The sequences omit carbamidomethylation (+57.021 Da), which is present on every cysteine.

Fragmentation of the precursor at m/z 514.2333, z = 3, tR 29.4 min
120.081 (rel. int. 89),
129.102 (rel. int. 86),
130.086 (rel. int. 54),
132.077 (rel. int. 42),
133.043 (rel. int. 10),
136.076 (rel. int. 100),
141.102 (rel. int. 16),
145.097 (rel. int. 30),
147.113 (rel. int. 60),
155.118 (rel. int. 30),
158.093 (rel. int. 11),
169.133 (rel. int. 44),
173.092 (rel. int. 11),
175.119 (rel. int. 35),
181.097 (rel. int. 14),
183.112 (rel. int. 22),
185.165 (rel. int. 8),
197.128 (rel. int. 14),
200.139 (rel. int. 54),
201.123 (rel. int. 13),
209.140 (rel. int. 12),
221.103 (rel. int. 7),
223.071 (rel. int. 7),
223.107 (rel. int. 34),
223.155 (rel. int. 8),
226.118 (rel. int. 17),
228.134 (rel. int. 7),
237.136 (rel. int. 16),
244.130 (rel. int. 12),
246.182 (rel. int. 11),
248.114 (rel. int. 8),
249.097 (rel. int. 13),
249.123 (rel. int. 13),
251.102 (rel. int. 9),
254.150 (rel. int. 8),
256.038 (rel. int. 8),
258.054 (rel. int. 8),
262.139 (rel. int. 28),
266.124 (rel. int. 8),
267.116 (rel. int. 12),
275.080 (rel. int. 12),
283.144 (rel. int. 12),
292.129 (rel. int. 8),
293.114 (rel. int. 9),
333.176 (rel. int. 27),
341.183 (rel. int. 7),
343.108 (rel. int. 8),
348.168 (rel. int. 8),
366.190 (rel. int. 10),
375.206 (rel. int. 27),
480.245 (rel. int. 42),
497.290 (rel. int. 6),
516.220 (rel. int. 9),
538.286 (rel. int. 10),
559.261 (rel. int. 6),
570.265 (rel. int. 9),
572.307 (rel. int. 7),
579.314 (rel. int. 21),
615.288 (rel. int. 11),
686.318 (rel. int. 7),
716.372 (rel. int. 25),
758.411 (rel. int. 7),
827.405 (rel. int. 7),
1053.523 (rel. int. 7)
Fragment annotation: 120.08 -> imm(F), 129.10 -> y1-H2O, 130.09 -> y1-NH3, 133.04 -> imm(C(cam)), 136.08 -> imm(Y), 147.11 -> y1, 244.13 -> y2-H2O, 258.05 -> b2-NH3, 262.14 -> y2, 275.08 -> b2, 333.18 -> y3, 480.25 -> y4, 516.22 -> internal SYQH, 579.31 -> y5, 716.37 -> y6, 827.41 -> y7-NH3
Ranking:
1. NCTASYQHVFADK, 99%
Modified residues: only the fixed ones
Chemical formula: C66H97N19O22S
Calculated mass: 1539.6776 Da
Matched intensity: 46%
Cleavages seen: 7 of 12
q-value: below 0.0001
Protein match: DUF406 family protein (PMI1809, B4EZH6)
Protein positions: 29-41
Order taken from the database: N1-C2, T3-Q7

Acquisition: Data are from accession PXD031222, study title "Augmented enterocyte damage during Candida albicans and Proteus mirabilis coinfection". Organisms in this study: Candida albicans and Proteus mirabilis HI4320. Recorded for this sample: strain: HI4320; medium: KBM cell culture medium; treatment: none (unconditioned medium); time: 5 h. Protease for the digest: trypsin. Instrument used: Q Exactive HF.